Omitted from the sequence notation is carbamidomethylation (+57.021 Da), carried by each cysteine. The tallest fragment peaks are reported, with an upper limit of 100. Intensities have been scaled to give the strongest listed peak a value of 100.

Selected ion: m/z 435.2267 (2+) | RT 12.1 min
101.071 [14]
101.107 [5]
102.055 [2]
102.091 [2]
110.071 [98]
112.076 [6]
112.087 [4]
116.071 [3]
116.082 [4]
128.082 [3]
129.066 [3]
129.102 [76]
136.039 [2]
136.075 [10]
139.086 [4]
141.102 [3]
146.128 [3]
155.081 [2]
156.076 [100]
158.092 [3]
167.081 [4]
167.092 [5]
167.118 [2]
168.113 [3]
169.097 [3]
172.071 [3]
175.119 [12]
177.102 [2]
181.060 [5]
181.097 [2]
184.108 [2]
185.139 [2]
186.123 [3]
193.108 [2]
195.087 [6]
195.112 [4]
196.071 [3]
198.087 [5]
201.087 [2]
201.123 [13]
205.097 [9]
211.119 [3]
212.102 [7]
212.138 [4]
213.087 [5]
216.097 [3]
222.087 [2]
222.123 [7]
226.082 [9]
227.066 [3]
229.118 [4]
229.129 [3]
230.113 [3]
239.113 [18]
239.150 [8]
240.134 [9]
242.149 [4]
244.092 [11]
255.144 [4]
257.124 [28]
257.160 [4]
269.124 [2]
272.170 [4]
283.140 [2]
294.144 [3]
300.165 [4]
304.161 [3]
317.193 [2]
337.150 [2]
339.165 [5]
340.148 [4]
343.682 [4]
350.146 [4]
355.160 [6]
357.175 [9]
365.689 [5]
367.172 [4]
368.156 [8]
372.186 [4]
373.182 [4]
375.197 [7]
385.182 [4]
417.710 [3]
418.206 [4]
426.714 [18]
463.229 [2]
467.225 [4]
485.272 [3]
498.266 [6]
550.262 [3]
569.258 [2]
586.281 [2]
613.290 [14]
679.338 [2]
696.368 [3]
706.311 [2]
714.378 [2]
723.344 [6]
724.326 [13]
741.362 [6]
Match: KQDLQTH (confidence 99%)
Mods: none
Chemical formula: C36H60N12O13
Precursor mass error: -1.6 ppm
Share of listed intensity explained: 56%
Bonds covered: 5 of 6
Specificity: one end was not made by the enzyme
Order not fixed by the main ion series: K1-Q2
Peaks accounted for: 101.071 (imm Q); 101.107 (a1); 110.071 (imm H); 156.076 (y1); 201.123 (int(DL-CO)); 212.102 (int(QT-H2O)); 216.097 (int(QD-CO)); 229.118 (int(DL)); 230.113 (int(QT)); 239.113 (y2-H2O); 239.150 (b2-H2O); 240.134 (b2-NH3); 242.149 (int(LQ)); 244.092 (int(QD)); 257.124 (y2); 257.160 (b2); 355.160 (b3-NH3); 357.175 (int(QDL)); 367.172 (y3-H2O); 368.156 (y3-NH3); 372.186 (b3); 385.182 (y3); 426.714 (p-NH3++); 485.272 (b4); 498.266 (y4); 613.290 (y5); 696.368 (b6-H2O); 714.378 (b6); 723.344 (y6-H2O); 724.326 (y6-NH3)

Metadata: Species of origin: Brugia malayi. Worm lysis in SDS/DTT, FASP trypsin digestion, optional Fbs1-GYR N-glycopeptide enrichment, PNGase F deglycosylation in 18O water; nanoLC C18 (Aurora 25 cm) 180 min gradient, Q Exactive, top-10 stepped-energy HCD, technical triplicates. Conditions of this sample: material: microfilariae; time: microfilariae; treatment: PNGase F deglycosylation in 18O water; extract: total tryptic peptides (no enrichment). Proteins were cut into peptides with trypsin. Acquired on Q Exactive with HCD.